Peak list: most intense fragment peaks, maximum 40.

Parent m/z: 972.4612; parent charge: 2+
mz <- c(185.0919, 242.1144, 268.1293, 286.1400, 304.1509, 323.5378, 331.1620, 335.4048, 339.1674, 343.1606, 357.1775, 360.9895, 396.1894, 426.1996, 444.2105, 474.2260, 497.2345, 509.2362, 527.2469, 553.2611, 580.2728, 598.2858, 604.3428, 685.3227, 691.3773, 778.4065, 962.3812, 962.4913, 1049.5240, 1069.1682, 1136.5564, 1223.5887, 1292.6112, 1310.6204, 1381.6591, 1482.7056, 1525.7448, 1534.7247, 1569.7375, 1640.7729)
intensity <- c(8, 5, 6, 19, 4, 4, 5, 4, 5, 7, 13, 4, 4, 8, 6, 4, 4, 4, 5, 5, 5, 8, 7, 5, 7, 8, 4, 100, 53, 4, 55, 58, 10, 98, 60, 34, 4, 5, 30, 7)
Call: TTTASTASSSSPSSSSQTIR
Certainty: almost certain
Monoisotopic mass: 1942.9080 Da | Mass error: -0.1 ppm | Intensity explained: 85% | Backbone bonds with an ion: 12 of 19 | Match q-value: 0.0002 | Protein match: GTPase-activating protein BEM2/IPL2 (BEM2, P39960) | Protein positions: 28-47 | Observed mass: 1942.908 Da | Stretches of unproven order: P12-S13, S16-R20
What each peak is: 185.09: b2-H2O; 286.14: b3-H2O; 304.15: b3; 331.16: ASTA internal; 357.18: b4-H2O; 444.21: b5-H2O; 604.34: y5; 691.38: y6; 778.41: y7; 962.49: y9; 1049.52: y10; 1136.56: y11; 1223.59: y12; 1292.61: y13-H2O; 1310.62: y13; 1381.66: y14; 1482.71: y15; 1569.74: y16; 1640.77: y17

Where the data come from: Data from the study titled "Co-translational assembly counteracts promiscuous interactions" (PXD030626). Sample origin: Saccharomyces cerevisiae. Sample details: material: affinity pull-down eluate. The protease here was trypsin. Spectra from Orbitrap Fusion Lumos. Fragment peaks have been charge-reduced to 1+ wherever their charge could be determined.